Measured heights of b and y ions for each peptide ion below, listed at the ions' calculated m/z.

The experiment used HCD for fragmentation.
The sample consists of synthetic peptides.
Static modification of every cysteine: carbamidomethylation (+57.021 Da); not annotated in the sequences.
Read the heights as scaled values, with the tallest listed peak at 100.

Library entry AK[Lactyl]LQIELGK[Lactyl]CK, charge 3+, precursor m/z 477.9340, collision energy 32
add_peak(147.113, 48) <y1>
add_peak(257.155, 10) <b4 2+>
add_peak(272.160, 100) <b2>
add_peak(307.143, 2) <y2>
add_peak(378.219, 6) <b6 2+>
add_peak(385.245, 54) <b3>
add_peak(403.707, 9) <y6 2+>
add_peak(507.260, 2) <y3>
add_peak(513.303, 81) <b4>
add_peak(564.281, 19) <y4>
add_peak(626.387, 44) <b5>
add_peak(680.879, 1) <y10 2+>
add_peak(755.430, 25) <b6>
add_peak(868.514, 4) <b7>

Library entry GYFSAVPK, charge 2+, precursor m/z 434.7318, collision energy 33
add_peak(147.113, 13) <y1>
add_peak(221.092, 10) <b2>
add_peak(244.166, 100) <y2>
add_peak(343.234, 6) <y3>
add_peak(414.271, 4) <y4>
add_peak(501.303, 18) <y5>
add_peak(648.372, 13) <y6>

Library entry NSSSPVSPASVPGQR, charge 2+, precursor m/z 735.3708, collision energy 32
add_peak(175.119, 26) <y1>
add_peak(202.082, 53) <b2>
add_peak(289.114, 8) <b3>
add_peak(303.178, 1) <y2>
add_peak(376.146, 11) <b4>
add_peak(406.225, 7) <y8 2+>
add_peak(449.741, 11) <y9 2+>
add_peak(457.252, 66) <y4>
add_peak(473.199, 7) <b5>
add_peak(499.275, 2) <y10 2+>
add_peak(547.801, 38) <y11 2+>
add_peak(556.320, 12) <y5>
add_peak(643.352, 9) <y6>
add_peak(659.299, 4) <b7>
add_peak(714.389, 12) <y7>
add_peak(756.352, 1) <b8>
add_peak(811.442, 100) <y8>
add_peak(827.389, 1) <b9>
add_peak(898.474, 93) <y9>
add_peak(997.543, 14) <y10>
add_peak(1094.595, 100) <y11>
add_peak(1110.543, 1) <b12>
add_peak(1181.627, 16) <y12>
add_peak(1268.659, 8) <y13>
add_peak(1355.691, 2) <y14>

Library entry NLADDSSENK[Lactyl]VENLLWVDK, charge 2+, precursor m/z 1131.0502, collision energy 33
add_peak(147.113, 26) <y1>
add_peak(228.134, 71) <b2>
add_peak(262.140, 57) <y2>
add_peak(299.171, 19) <b3>
add_peak(361.208, 55) <y3>
add_peak(414.198, 13) <b4>
add_peak(547.287, 100) <y4>
add_peak(660.372, 26) <y5>
add_peak(773.456, 17) <y6>
add_peak(887.499, 14) <y7>
add_peak(1016.541, 44) <y8>
add_peak(1115.609, 26) <y9>
add_peak(1315.726, 14) <y10>
add_peak(1429.769, 12) <y11>